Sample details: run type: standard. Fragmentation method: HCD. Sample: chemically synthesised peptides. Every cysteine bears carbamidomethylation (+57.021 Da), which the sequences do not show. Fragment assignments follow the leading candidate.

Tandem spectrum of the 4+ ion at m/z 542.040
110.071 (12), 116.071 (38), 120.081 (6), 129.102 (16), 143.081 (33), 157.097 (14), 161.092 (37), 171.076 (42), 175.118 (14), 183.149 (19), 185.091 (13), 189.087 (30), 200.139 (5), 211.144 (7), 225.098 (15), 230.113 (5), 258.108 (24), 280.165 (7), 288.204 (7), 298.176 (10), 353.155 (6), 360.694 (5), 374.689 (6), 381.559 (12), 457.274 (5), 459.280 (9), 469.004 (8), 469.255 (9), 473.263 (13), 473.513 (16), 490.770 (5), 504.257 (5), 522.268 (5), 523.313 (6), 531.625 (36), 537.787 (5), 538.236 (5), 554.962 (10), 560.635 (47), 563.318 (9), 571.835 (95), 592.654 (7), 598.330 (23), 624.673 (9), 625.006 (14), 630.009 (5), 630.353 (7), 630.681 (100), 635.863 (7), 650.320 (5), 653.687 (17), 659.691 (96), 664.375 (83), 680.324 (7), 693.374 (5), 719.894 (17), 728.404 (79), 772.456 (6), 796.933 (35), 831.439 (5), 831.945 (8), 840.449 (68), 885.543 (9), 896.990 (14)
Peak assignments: 175.118 -> y1 +R, 288.204 -> y2 +L, 459.280 -> y8 2+, 523.313 -> y9 2+ +Q, 571.835 -> y10 2+ +P, 381.559 -> y10 3+, 635.863 -> y11 2+ +Q, 664.375 -> y12 2+ +G, 728.404 -> y13 2+ +Q, 796.933 -> y14 2+ +H, 531.625 -> y14 3+, 840.449 -> y15 2+ +S, 560.635 -> y15 3+, 896.990 -> y16 2+ +I, 598.330 -> y16 3+, 630.681 -> y17 3+ +P, 473.263 -> y17 4+, 659.691 -> y18 3+ +S, 693.374 -> y19 3+ +T, 189.087 -> b2 +ST, 563.318 -> y10-NH3 2+, 719.894 -> y13-NH3 2+, 831.439 -> y15-H2O 2+, 171.076 -> b2-H2O, 258.108 -> b3-H2O, 161.092 -> a2, 537.787 -> p-NH3 4+, 157.097 -> int(SP-CO), 183.149 -> int(PI-CO), 185.091 -> int(SP), 211.144 -> int(PI), 225.098 -> int(SH), 230.113 -> int(QT), 280.165 -> int(SPI-H2O), 298.176 -> int(SPI), 353.155 -> int(SHQ), 110.071 -> Imm-H, 473.513 -> y17 4+ 13C, 831.945 -> y15-H2O 2+ 13C
Best candidate: STSPISHQGQPQTTRALSLR [99%]
PTMs: none
Calculated monoisotopic mass: 2164.1349 Da
Bonds covered: 14 of 19
Neutral mass: 2164.131 Da
Order taken from the database: T13-S18